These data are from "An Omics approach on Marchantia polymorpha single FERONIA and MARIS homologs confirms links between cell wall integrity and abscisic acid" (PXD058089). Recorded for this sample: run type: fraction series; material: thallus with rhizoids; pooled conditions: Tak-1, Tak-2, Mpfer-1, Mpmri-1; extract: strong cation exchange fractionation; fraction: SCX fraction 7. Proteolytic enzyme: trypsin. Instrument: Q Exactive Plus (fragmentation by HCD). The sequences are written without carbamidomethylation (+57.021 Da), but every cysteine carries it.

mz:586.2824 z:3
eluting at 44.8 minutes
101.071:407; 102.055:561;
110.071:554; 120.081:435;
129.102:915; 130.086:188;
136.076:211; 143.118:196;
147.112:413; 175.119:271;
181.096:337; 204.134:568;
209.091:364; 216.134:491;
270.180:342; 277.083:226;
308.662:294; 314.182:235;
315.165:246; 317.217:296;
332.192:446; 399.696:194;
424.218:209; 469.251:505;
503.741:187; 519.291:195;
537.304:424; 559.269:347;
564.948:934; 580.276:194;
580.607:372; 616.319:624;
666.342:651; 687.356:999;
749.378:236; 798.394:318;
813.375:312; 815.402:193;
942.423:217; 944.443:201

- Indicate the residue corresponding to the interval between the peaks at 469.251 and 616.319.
  The separation is 147.068, consistent with phenylalanine (F) at residue mass 147.068.

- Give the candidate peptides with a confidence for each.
    (pyro)-QPSKLEM(ox)EQAFHQGK: 99%

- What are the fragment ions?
  101.071	immonium Q
102.055	immonium E
110.071	immonium H
120.081	immonium F
129.102	y1-H2O
130.086	y1-NH3
147.112	y1
181.096	a2
204.134	y2
209.091	b2
216.134	internal SK
277.083	internal EM(ox)
308.662	y5 2+
314.182	y3-H2O
315.165	y3-NH3
332.192	y3
399.696	y7-NH3 2+
424.218	b4
469.251	y4
519.291	b5-H2O
537.304	b5
564.948	precursor-CH4SO 3+
580.276	precursor-H2O 3+
580.607	precursor-NH3 3+
616.319	y5
666.342	b6
687.356	y6
749.378	b7-CH4SO
798.394	y7-NH3
813.375	b7
942.423	b8